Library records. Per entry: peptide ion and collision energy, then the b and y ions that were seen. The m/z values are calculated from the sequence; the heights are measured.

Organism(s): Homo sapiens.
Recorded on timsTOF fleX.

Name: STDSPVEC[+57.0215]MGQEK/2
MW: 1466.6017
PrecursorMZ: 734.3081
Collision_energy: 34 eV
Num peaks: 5
881.349 90 y7
980.418 100 y8
1007.381 57 b9
1077.470 98 y9
1164.502 55 y10

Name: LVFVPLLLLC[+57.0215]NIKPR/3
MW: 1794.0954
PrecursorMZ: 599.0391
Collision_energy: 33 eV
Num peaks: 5
718.445 20 y12(2+)
900.508 100 y7
1013.592 92 y8
1126.677 73 y9
1239.761 38 y10

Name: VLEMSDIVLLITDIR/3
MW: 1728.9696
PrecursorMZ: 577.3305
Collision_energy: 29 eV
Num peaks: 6
560.275 86 b5
675.302 61 b6
788.386 68 b7
843.530 59 y7
887.454 91 b8
1000.538 100 b9

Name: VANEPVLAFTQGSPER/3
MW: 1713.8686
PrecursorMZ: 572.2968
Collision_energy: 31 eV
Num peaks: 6
808.407 80 y15(2+)
921.442 92 y8
941.509 71 b9
992.480 88 y9
1042.557 100 b10
1105.564 90 y10

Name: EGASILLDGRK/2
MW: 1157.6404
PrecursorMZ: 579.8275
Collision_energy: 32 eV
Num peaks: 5
684.393 64 b7
901.547 97 y8
972.584 61 y9
1012.542 16 b10
1029.605 100 y10

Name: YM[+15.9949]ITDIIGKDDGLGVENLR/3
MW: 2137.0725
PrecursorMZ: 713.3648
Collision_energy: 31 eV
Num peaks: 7
857.484 53 y8
857.952 19 y16(2+)
866.433 53 b7
914.494 91 y17(2+)
972.511 83 y9
988.012 100 y18(2+)
1087.538 96 y10

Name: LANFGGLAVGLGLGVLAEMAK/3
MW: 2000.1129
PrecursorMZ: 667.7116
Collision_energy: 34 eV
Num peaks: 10
560.283 100 b6
818.444 53 y8
843.472 19 b9
900.494 38 b10
931.528 55 y9
944.522 55 y20(2+)
988.550 86 y10
1013.578 36 b11
1070.599 40 b12
1101.634 47 y11